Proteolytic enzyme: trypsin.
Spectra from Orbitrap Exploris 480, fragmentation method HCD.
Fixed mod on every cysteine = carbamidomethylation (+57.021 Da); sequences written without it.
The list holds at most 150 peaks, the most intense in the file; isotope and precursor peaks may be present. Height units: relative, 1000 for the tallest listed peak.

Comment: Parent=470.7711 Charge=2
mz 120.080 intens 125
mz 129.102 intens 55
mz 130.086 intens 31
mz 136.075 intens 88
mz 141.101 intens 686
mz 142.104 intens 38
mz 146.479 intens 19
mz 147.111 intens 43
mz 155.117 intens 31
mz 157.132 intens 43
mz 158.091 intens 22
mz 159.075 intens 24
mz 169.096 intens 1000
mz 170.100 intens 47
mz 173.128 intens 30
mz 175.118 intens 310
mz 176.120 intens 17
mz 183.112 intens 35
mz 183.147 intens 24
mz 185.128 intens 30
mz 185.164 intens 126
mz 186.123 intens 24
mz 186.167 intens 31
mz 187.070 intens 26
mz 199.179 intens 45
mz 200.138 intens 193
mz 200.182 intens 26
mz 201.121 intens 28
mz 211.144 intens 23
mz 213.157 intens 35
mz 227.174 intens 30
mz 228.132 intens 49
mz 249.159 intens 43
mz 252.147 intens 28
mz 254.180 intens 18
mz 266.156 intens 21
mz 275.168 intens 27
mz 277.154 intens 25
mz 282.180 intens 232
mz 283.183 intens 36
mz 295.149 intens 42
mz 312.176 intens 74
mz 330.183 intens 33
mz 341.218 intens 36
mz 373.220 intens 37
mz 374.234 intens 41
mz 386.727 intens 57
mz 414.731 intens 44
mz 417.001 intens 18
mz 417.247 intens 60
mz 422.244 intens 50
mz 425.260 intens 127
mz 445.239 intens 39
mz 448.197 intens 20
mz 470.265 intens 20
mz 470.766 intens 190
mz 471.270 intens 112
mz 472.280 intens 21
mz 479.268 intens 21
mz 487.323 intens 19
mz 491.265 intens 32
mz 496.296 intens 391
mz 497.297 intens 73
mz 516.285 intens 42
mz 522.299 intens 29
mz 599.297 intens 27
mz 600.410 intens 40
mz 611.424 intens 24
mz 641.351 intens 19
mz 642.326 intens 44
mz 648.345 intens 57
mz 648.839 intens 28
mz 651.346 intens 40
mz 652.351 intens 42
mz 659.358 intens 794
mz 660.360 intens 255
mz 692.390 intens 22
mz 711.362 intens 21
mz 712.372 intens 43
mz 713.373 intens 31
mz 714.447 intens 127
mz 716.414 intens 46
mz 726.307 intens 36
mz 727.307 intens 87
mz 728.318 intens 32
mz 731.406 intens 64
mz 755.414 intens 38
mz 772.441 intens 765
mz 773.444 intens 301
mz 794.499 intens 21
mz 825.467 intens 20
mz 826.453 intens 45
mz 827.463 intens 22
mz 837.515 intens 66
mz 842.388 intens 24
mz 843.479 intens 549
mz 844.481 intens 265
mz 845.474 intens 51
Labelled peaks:
  175.118 y(1) +R
  312.176 y(2) +H
  425.260 y(3) +L
  496.296 y(4) +A
  659.358 y(5) +Y
  330.183 y(5)²⁺
  772.441 y(6) +L
  386.727 y(6)²⁺
  843.479 y(7) +A
  422.244 y(7)²⁺
  169.096 b(2) +PA
  282.180 b(3) +L
  445.239 b(4) +Y
  158.091 y(1)-NH3
  295.149 y(2)-NH3
  479.268 y(4)-NH3
  642.326 y(5)-NH3
  755.414 y(6)-NH3
  826.453 y(7)-NH3
  141.101 a(2)
  417.247 a(4)
  470.766 precursor²⁺
  157.132 internal AL-CO
  185.128 internal AL
  249.159 internal LY-CO
  277.154 internal LY
  136.075 Imm-Y
  142.104 a(2) M+1
  170.100 b(2) M+1
  176.120 y(1) M+1
  283.183 b(3) M+1
  471.270 precursor²⁺ M+1
  497.297 y(4) M+1
  660.360 y(5) M+1
  773.444 y(6) M+1
  827.463 y(7)-NH3 M+1
  844.481 y(7) M+1
Hits:
#1 PALYALHR - secure
Modified residues: none | Elemental formula: C44H69N13O10 | Monoisotopic mass: 939.5290 Da | Backbone bonds with an ion: 7 of 7 | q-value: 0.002 | Cleavage: one end was not made by the enzyme